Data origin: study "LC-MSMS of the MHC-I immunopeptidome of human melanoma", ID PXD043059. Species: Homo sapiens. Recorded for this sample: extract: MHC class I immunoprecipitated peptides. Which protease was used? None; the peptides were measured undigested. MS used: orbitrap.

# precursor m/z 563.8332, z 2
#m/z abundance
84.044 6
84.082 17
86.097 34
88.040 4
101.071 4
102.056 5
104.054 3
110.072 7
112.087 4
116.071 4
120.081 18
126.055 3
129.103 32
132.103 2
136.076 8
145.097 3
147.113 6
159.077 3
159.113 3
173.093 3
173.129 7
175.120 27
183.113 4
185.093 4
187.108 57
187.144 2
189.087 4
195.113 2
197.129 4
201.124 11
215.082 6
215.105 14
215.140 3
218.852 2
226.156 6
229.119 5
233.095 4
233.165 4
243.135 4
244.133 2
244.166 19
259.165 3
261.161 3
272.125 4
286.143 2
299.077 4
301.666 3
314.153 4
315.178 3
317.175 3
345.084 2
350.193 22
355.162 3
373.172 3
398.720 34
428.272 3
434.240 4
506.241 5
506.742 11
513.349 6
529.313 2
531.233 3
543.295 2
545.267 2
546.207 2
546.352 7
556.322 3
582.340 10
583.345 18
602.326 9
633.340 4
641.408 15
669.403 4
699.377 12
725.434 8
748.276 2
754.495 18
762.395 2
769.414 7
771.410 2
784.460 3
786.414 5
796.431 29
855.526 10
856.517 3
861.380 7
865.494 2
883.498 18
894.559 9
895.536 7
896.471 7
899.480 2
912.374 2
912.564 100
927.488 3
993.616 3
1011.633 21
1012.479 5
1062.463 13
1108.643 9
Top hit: DVGTLQRLPK (prob. 0.99)
Elemental formula: C49H87N15O15 | Share of listed intensity explained: 49% | Cleavages seen: 8 of 9 | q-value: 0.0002 | Protein: Delta(3,5)-Delta(2,4)-dienoyl-CoA isomerase, mitochondrial (ECH1, Q13011) | Position in protein: 205-214 | Observed mass: 1125.652 Da
Fragment matches: y8 912.564, a2 187.108, Imm-L/I 86.097, y1-H2O 129.103, y9 1011.633, y2 244.166, b8 883.498, y6 754.495, Imm-K-NH3 84.082, y5 641.408, b2 215.105, y8-H2O 894.559, y8-NH3 895.536, y1 147.113, y2-H2O 226.156, y4 513.349, Imm-Q-NH3 84.044, Imm-R-NH3 112.087, internal-TL-H2O 197.129, b3 272.125, Imm-Q 101.071, a1 88.040, b4 373.172, internal-GT 159.077, y7(2+) 428.272, internal-TL 215.140, y9-H2O 993.616, b4-H2O 355.162, a3 244.133, internal-TL-CO 187.144, b8-H2O 865.494